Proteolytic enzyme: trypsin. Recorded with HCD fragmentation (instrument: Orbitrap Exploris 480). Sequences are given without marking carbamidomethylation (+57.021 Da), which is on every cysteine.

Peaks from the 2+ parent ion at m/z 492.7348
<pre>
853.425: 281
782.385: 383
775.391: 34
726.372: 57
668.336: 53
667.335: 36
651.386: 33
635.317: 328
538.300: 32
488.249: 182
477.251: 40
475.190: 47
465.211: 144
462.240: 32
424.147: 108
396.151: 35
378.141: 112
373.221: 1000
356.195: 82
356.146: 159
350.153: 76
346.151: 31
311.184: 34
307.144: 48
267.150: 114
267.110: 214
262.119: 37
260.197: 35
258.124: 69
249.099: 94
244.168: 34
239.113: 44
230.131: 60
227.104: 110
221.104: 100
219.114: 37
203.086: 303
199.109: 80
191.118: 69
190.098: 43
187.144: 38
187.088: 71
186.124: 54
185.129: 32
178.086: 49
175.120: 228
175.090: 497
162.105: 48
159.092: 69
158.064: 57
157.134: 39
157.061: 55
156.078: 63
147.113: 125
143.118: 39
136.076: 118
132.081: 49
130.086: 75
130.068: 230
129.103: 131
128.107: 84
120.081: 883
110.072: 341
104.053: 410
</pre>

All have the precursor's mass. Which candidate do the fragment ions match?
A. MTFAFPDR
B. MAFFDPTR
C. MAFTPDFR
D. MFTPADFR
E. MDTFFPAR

B, which is MAFFDPTR. b and y ions matched to peaks: 2 for A, 8 for B, 6 for C, 2 for D and 2 for E.

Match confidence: firm
Fragment assignments: {"y3": 373.221, "immonium F": 120.081, "a2": 175.090, "immonium M": 104.053, "y6": 782.385, "y5": 635.317, "b2": 203.086, "y7": 853.425, "y1": 175.120, "y4": 488.249, "y3-NH3": 356.195, "internal PT": 199.109, "b3": 350.153, "internal AF-CO": 191.118, "internal AF": 219.114}